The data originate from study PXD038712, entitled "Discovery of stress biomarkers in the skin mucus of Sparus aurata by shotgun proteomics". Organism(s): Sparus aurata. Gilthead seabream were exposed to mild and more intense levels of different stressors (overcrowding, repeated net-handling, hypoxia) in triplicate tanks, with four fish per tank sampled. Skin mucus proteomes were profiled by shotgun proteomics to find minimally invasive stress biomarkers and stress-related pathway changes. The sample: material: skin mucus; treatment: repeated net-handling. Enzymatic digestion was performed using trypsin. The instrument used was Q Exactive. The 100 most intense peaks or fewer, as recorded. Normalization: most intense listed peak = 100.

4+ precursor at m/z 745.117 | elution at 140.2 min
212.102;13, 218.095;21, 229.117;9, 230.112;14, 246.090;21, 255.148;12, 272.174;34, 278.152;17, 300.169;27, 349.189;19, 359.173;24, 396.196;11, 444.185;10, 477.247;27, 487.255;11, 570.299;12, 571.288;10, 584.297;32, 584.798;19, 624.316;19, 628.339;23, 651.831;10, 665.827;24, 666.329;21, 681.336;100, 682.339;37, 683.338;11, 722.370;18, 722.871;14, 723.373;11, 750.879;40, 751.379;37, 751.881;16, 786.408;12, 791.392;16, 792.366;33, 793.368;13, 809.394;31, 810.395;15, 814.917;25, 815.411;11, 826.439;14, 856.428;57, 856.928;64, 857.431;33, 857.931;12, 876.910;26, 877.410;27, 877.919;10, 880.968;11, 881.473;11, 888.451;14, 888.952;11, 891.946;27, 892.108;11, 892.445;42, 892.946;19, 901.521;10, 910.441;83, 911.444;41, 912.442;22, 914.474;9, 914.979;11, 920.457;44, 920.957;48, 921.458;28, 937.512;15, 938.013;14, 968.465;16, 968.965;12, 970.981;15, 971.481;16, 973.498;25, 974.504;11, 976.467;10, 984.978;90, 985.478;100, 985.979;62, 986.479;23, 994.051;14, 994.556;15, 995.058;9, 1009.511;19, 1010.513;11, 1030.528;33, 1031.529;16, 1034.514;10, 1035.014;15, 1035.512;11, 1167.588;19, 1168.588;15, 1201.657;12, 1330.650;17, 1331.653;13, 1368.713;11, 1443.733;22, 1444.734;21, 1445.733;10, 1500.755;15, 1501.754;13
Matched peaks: 212.102 int(PN); 229.117 b2; 230.112 int(TQ); 278.152 y2; 349.189 y3; 477.247 y5; 571.288 b15³⁺; 584.297 b10²⁺; 584.798 b10²⁺ iso1; 624.316 y6; 665.827 b11²⁺; 666.329 b11²⁺ iso1; 681.336 y7; 682.339 y7 iso1; 683.338 y7 iso2; 722.370 b12²⁺; 722.871 b12²⁺ iso1; 723.373 b12²⁺ iso2; 750.879 b13²⁺; 751.379 b13²⁺ iso1; 751.881 b13²⁺ iso2; 792.366 y8-NH3; 793.368 y8-NH3 iso1; 809.394 y8; 810.395 y8 iso1; 826.439 b7; 856.428 b15²⁺; 856.928 b15²⁺ iso1; 857.431 b15²⁺ iso2; 857.931 b15²⁺ iso3; 891.946 b16²⁺; 892.445 b16²⁺ iso1; 892.946 b16²⁺ iso2; 910.441 y9; 911.444 y9 iso1; 912.442 y9 iso2; 920.457 b17²⁺; 920.957 b17²⁺ iso1; 921.458 b17²⁺ iso2; 976.467 b18-NH3²⁺; 984.978 b18²⁺; 985.478 b18²⁺ iso1; 985.979 b18²⁺ iso2; 986.479 b18²⁺ iso3; 1009.511 y10; 1010.513 y10 iso1; 1030.528 b9; 1031.529 b9 iso1; 1034.514 b19²⁺; 1035.014 b19²⁺ iso1; 1035.512 b19²⁺ iso2; 1167.588 b10; 1168.588 b10 iso1; 1330.650 b11; 1331.653 b11 iso1; 1443.733 b12; 1444.734 b12 iso1; 1445.733 b12 iso2; 1500.755 b13; 1501.754 b13 iso1
Match: LDNDRVIGFHYLGPNAGEVTQGFGAAMK - confident, 99%
PTMs: none
Formula: C132H201N37O40S
Theoretical neutral mass: 2976.4552 Da
Cleavages seen: 18 of 27
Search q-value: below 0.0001
Observed mass: 2976.439 Da
Order not fixed by the main ion series: L1-D2, N3-I7, G8-F9, P14-N15, G24-A25, M27-K28